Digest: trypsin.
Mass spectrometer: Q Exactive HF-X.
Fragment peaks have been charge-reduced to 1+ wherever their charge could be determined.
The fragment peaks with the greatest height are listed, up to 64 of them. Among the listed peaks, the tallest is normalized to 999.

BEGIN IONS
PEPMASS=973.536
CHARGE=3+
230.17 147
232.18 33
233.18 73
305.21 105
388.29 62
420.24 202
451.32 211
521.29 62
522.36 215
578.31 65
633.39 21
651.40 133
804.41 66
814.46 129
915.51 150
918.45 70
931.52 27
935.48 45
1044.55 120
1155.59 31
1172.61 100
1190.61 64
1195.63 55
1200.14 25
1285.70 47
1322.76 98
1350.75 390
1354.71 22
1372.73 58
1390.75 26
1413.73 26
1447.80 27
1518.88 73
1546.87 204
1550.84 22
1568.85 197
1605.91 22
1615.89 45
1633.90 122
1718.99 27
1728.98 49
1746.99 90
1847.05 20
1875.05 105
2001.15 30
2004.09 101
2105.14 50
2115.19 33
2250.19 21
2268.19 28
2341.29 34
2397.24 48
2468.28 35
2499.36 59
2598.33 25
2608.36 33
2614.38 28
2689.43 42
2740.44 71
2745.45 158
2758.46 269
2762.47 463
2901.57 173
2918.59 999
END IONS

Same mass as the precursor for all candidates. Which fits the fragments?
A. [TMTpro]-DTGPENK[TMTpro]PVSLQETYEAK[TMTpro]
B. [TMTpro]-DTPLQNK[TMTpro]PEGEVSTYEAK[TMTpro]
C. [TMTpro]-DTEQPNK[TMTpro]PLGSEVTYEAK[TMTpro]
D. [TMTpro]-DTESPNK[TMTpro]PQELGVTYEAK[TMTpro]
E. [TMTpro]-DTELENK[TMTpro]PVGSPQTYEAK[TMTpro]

(A)
How many b and y ions does each candidate match? 30 for A, 13 for B, 14 for C, 14 for D and 13 for E.

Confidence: very strong, 99%
Fragment assignments:
mz,ion
305.21,tag ion
420.24,b1
451.32,y1
521.29,b2
522.36,y2
578.31,b3
633.39,y3-H2O
651.40,y3
804.41,b5
814.46,y4
915.51,y5
918.45,b6
1044.55,y6
1155.59,y7-NH3
1172.61,y7
1190.61,b16-NH3²⁺
1285.70,y8
1322.76,a7
1350.75,b7
1354.71,y9-H2O
1372.73,y9
1447.80,b8
1518.88,a9
1546.87,b9
1550.84,y11-H2O
1568.85,y11
1605.91,a10
1615.89,b10-H2O
1633.90,b10
1718.99,a11
1728.98,b11-H2O
1746.99,b11
1847.05,a12
1875.05,b12
2001.15,y12
2004.09,b13
2105.14,b14
2115.19,y13
2250.19,b15-H2O
2268.19,b15
2341.29,y15
2397.24,b16
2468.28,b17
2499.36,y17
2918.59,precursor